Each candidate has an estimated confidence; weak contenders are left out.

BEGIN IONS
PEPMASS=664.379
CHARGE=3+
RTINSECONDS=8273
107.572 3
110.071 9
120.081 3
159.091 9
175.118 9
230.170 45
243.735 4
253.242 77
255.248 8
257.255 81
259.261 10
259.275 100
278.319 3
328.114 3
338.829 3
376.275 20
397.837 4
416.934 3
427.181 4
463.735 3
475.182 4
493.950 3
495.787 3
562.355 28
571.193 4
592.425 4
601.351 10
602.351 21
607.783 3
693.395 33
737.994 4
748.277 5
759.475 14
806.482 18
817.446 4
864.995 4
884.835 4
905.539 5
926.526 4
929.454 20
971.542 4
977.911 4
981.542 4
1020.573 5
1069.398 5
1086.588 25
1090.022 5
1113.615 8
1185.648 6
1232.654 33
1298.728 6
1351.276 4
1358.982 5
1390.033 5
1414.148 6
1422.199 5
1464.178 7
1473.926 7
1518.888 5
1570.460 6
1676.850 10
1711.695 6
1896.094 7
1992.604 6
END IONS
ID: [TMT6plex]-GK[TMT6plex]DPDDVLMWK[TMT6plex] (almost certain)
Modified residues: a TMT 6/10/11-plex tag on the N-terminus, a TMT 6/10/11-plex tag on K2 and a TMT 6/10/11-plex tag on K11 | Matched intensity: 33% | Backbone bonds with an ion: 7 of 10 | Protein match: methylmalonyl-CoA mutase (MGAL_10B076692, A0A8B6HIH7) | Position in protein: 47-57 | Order not shown by the fragments: G1-D3, P4-D5
Identified fragments: 159.091 is imm(W), 230.170 is tag ion, 328.114 is int. DPD, 376.275 is y1, 427.181 is int. PDDV, 562.355 is y2, 693.395 is y3, 759.475 is b3, 806.482 is y4, 905.539 is y5, 1020.573 is y6, 1086.588 is b6, 1185.648 is b7, 1232.654 is y8, 1298.728 is b8

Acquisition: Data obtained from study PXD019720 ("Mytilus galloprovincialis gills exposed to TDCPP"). The sample was prepared from Mytilus galloprovincialis. Conditions of this sample: run type: fraction series; material: gills; mixed conditions: control, solvent control (acetone) and TDCPP 10 µg/L at 7 and 28 days; extract: high pH reversed-phase peptide fraction; fraction: fraction 5. Cleavage enzyme: trypsin. Source instrument: LTQ Orbitrap Elite.